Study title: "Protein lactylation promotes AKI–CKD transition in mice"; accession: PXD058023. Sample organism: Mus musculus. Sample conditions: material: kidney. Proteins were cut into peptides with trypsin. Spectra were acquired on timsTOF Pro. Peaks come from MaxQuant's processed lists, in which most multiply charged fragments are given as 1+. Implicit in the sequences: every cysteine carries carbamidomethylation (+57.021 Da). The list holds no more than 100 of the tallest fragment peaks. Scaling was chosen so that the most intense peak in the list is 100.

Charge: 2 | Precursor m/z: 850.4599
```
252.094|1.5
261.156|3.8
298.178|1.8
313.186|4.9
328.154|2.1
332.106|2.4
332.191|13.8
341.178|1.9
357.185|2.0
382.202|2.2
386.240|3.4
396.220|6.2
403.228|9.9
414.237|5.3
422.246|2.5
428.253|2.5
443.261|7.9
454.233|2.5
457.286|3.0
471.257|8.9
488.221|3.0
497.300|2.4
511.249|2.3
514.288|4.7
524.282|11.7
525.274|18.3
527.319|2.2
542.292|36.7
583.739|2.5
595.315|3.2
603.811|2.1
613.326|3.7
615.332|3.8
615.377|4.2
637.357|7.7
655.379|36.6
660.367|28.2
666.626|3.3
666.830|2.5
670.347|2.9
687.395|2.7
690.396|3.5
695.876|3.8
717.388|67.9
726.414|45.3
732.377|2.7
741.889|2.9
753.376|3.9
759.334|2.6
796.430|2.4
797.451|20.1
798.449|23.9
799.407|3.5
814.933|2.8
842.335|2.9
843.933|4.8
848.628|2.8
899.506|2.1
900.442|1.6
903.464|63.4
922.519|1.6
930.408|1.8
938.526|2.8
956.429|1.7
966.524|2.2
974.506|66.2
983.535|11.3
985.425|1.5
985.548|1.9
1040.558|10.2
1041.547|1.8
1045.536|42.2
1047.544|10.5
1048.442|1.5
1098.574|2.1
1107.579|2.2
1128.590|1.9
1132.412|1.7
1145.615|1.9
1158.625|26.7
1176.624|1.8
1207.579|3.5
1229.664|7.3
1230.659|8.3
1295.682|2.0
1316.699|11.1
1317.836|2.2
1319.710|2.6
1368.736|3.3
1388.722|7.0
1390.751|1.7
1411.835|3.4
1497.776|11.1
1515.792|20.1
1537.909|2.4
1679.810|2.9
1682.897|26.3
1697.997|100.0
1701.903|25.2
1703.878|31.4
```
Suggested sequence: ALQASALAAWGGK(lac)AANK [0.90]
Mods: lactylation on K13
Calculated mass: 1698.9053 Da
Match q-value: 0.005
Protein: Fructose-bisphosphate aldolase B (Aldob, Q91Y97)
Location: 305-321
Observed mass: 1698.905 Da
Order not fixed by the main ion series: G12-K13, N16-K17
Peak annotations: 717.39 -> y7, 974.51 -> y9, 903.46 -> y8, 726.41 -> b8, 1045.54 -> y10, 542.29 -> b6, 655.38 -> b7, 660.37 -> y6, 1158.63 -> y11, 1515.79 -> y15, 797.45 -> b9, 525.27 -> b6-17, 332.19 -> y3, 524.28 -> b6-18, 983.54 -> b10, 1316.70 -> y13, 1497.78 -> y15-18, 1040.56 -> b11, 403.23 -> y4, 471.26 -> b5, 1230.66 -> y12 isotope, 443.26 -> a5, 637.36 -> b7-18, 1229.66 -> y12, 313.19 -> b3, 261.16 -> y2, 615.33 -> y12^2, 1368.74 -> b14, 814.93 -> y16^2, 454.23 -> b5-17